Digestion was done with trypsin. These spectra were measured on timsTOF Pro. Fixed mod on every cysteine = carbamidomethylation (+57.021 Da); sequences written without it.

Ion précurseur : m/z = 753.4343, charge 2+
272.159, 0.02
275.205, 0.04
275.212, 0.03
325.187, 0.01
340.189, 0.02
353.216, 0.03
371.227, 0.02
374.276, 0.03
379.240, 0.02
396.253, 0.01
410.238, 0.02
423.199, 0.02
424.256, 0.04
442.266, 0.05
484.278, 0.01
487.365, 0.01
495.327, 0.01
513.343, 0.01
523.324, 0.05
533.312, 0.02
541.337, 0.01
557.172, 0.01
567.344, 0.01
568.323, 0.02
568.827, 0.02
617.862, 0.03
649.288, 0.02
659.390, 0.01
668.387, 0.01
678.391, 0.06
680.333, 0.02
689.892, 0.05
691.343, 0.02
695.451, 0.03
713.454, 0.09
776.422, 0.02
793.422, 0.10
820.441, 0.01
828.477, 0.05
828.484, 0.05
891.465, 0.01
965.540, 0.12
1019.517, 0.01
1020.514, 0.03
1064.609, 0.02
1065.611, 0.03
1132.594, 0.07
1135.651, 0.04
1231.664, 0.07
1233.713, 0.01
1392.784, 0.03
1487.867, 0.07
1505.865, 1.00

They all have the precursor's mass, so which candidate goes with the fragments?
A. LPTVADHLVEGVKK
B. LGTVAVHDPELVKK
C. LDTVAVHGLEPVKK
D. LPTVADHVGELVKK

Option B, LGTVAVHDPELVKK. b and y ions with a match: 5 for A, 21 for B, 7 for C and 7 for D.

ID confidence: 0.99
Identified fragments: 272.159 = b3, 275.205 = y2, 340.189 = int PEL, 353.216 = b4-H2O, 371.227 = b4, 374.276 = y3, 423.199 = int AVHD, 424.256 = b5-H2O, 442.266 = b5, 487.365 = y4, 513.343 = a6, 523.324 = b6-H2O, 541.337 = b6, 568.323 = y10^2+, 568.827 = y10^2+ 13C, 617.862 = y11^2+, 659.390 = y12-H2O^2+, 668.387 = y12^2+, 678.391 = b7, 695.451 = y6-H2O, 713.454 = y6, 793.422 = b8, 828.484 = y7, 965.540 = y8, 1019.517 = b10, 1064.609 = y9, 1132.594 = b11, 1135.651 = y10, 1231.664 = b12, 1392.784 = y13, 1505.865 = precursor